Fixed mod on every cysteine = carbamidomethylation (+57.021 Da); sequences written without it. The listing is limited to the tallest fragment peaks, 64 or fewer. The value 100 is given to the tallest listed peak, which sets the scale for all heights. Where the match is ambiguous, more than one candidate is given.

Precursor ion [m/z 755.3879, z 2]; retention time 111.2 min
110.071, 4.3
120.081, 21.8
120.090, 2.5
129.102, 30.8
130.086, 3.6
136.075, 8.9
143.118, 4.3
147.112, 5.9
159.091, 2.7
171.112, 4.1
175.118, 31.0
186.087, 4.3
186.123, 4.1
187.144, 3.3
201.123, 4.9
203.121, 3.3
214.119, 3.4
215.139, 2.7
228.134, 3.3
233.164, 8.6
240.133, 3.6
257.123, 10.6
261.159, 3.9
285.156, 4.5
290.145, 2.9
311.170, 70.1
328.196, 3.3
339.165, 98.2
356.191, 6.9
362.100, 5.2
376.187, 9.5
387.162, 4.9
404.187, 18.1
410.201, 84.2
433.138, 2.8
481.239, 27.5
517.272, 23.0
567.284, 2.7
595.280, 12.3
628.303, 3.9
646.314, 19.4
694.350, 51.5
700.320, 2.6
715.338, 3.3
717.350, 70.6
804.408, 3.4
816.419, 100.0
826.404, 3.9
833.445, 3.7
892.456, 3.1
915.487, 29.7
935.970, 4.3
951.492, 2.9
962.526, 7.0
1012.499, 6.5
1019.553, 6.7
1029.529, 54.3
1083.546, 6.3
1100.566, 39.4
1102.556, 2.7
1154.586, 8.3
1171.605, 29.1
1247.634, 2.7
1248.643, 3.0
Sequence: (-17.03)-QAGVAANVVAEINDR (confidence 99%)
Calculated monoisotopic mass: 1508.7583 Da | Precursor mass error: +1.9 ppm | Bonds covered: 11 of 14 | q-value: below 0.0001 | Neutral mass: 1508.761 Da
Fragment annotation:
| m/z | ion |
|---|---|
| 175.118 | y1+ |
| 290.145 | y2+ |
| 404.187 | y3+ |
| 517.272 | y4+ |
| 646.314 | y5+ |
| 717.350 | y6+ |
| 816.419 | y7+ |
| 915.487 | y8+ |
| 1029.529 | y9+ |
| 1100.566 | y10+ |
| 1171.605 | y11+ |
| 339.165 | b4+ |
| 410.201 | b5+ |
| 481.239 | b6+ |
| 595.280 | b7+ |
| 694.350 | b8+ |
| 387.162 | y3-NH3+ |
| 628.303 | y5-H2O+ |
| 700.320 | y6-NH3+ |
| 1012.499 | y9-NH3+ |
| 1083.546 | y10-NH3+ |
| 1154.586 | y11-NH3+ |
| 311.170 | a4+ |
| 567.284 | a7+ |
| 143.118 | internal VA-CO |
| 171.112 | internal VA |
| 186.087 | internal AN |
| 186.123 | internal NV-CO |
| 214.119 | internal NV |
| 228.134 | internal IN |
| 257.123 | internal AAN |
| 285.156 | internal ANV |
| 356.191 | internal VAAN |

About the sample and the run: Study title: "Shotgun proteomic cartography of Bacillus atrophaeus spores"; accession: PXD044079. This sample is of Bacillus atrophaeus ATCC 9372 origin. Conditions of this sample: strain: ATCC 9372; material: spores; extract: SDS-PAGE single band, trypsin digest. The proteins underwent trypsin digestion. The mass spectrometer used for acquisition was Q Exactive HF.